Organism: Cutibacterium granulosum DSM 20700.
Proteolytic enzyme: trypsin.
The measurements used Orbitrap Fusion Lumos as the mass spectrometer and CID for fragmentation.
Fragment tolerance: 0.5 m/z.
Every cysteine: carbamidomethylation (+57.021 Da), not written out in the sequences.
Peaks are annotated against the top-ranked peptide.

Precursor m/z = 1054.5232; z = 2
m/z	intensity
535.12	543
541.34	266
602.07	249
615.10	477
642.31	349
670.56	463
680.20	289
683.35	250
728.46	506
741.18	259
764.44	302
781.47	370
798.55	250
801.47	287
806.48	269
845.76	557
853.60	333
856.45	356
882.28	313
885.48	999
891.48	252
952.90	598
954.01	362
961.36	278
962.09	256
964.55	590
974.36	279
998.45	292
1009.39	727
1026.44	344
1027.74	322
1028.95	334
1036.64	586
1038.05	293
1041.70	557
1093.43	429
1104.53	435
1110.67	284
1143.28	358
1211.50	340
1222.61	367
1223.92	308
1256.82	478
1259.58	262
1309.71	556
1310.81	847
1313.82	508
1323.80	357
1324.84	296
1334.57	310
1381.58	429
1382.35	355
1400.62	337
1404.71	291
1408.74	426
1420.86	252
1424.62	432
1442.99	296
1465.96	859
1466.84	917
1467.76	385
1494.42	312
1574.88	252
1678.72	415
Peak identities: none
Proposed peptides: no confident match
Observed mass: 2107.032 Da